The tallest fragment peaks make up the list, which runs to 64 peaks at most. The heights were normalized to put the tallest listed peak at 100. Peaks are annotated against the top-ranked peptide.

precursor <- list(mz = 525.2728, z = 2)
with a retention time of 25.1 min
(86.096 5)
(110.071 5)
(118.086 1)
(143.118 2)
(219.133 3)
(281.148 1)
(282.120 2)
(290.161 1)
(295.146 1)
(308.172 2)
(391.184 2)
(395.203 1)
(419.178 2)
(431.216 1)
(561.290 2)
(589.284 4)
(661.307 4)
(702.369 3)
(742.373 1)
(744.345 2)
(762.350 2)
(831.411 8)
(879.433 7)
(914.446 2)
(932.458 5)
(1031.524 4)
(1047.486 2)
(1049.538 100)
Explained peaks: y1 +V 118.086 | y2 +T 219.133 | y7 742.373 | y8 +H 879.433 | b3 +AVH 308.172 | b4 +S 395.203 | b6 +GH 589.284 | b6++ 295.146 | b7 +L 702.369 | b8 +E 831.411 | b9 +T 932.458 | y8-H2O++ 431.216 | b3-H2O 290.161 | b9-H2O 914.446 | a2 143.118 | a6 561.290 | precursor 1049.538 | internal HSG 282.120 | internal HSGH 419.178 | immonium L/I 86.096 | immonium H 110.071
Proposed peptides:
* AVHSGHLETV, 0.99
PTMs: none
Elemental formula: C45H72N14O15
Monoisotopic mass: 1048.5302 Da
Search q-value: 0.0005
From protein: Serine/threonine-protein phosphatase 6 regulatory ankyrin repeat subunit C (ANKRD52, Q8NB46)
Organism: Homo sapiens

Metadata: Species of origin: Homo sapiens. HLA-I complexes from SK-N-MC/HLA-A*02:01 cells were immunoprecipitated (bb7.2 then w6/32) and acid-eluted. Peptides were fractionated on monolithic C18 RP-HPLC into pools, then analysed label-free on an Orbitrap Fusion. No protease was used to prepare these peptides. Run on Orbitrap Fusion.